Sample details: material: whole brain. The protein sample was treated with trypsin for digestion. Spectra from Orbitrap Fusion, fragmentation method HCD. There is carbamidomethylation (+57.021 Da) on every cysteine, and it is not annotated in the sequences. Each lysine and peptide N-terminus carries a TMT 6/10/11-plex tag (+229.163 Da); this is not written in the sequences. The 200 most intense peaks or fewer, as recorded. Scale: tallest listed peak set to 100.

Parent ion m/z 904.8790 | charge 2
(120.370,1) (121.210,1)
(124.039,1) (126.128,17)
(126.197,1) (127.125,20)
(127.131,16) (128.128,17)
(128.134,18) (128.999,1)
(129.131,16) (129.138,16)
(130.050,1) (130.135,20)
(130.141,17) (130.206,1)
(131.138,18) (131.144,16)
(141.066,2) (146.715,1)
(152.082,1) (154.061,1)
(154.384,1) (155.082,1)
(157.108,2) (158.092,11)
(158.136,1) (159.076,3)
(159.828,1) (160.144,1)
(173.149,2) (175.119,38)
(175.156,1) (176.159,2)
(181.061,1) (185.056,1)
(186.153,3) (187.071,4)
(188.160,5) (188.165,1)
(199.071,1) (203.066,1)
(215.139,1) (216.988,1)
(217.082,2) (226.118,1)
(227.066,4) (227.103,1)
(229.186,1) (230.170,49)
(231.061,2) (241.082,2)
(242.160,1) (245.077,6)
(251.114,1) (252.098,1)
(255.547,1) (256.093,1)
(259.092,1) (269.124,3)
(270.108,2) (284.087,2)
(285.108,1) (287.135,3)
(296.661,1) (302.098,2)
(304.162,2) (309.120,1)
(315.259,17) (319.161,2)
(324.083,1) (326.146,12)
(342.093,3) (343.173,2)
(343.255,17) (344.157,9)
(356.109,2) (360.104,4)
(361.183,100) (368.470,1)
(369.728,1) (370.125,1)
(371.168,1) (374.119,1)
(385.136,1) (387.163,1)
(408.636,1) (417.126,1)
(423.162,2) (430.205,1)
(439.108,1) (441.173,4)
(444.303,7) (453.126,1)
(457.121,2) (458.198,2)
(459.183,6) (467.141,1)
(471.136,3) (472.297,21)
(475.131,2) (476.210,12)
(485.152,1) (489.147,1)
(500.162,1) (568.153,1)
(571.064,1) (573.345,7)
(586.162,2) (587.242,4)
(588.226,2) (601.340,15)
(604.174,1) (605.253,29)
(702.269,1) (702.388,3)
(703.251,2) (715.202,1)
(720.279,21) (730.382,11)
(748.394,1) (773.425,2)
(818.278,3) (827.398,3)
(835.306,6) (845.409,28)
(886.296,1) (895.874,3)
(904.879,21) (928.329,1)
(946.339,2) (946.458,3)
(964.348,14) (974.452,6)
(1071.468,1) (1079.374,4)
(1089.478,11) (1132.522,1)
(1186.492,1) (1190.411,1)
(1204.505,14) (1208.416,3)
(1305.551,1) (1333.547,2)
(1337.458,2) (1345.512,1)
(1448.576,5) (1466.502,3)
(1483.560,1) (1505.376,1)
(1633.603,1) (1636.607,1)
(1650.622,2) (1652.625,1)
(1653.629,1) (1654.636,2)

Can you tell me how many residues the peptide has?
Residues: 13.

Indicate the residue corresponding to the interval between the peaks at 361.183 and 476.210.
That is a gap of 115.027, so it matches aspartate (D) (residue mass 115.027).

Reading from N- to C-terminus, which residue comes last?
R = arginine.

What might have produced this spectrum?
LEEEDEDDEDGER, probability 99%

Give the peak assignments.
tag reporter at 126.128; tag reporter at 127.125; tag reporter at 127.131; tag reporter at 128.128; tag reporter at 128.134; tag reporter at 129.131; tag reporter at 129.138; tag reporter at 130.135; tag reporter at 130.141; tag reporter at 131.138; tag reporter at 131.144; y1-H2O+ at 157.108; y1-NH3+ at 158.092; int GE-CO at 159.076; y1+ at 175.119; int GE at 187.071; int DD-CO at 203.066; int ED-CO at 217.082; int ED-H2O at 227.066; cleaved tag at 230.170; int DD at 231.061; int EE-H2O at 241.082; int ED at 245.077; int EE at 259.092; int EDG-H2O at 284.087; y2-NH3+ at 287.135; int EDG at 302.098; y2+ at 304.162; a1+ at 315.259; int DED-H2O at 342.093; y3-H2O+ at 343.173; b1+ at 343.255; y3-NH3+ at 344.157; int EED-H2O at 356.109; int DED at 360.104; y3+ at 361.183; int EED at 374.119; int DEDG at 417.126; a2+ at 444.303; y4-H2O+ at 458.198; y4-NH3+ at 459.183; b2+ at 472.297; int DEDD at 475.131; y4+ at 476.210; int EDED at 489.147; a3+ at 573.345; y5-H2O+ at 587.242; y5-NH3+ at 588.226; b3+ at 601.340; y5+ at 605.253; y6-H2O+ at 702.269; a4+ at 702.388; y6-NH3+ at 703.251; y6+ at 720.279; b4+ at 730.382; y7-NH3+ at 818.278; b5-H2O+ at 827.398; y7+ at 835.306; b5+ at 845.409; prec-H2O++ at 895.874; prec++ at 904.879; y8-H2O+ at 946.339; a6+ at 946.458; y8+ at 964.348; b6+ at 974.452; b7-H2O+ at 1071.468; y9+ at 1079.374; b7+ at 1089.478; b8-H2O+ at 1186.492; y10-H2O+ at 1190.411; b8+ at 1204.505; y10+ at 1208.416; a9+ at 1305.551; b9+ at 1333.547; y11+ at 1337.458; b10+ at 1448.576; y12+ at 1466.502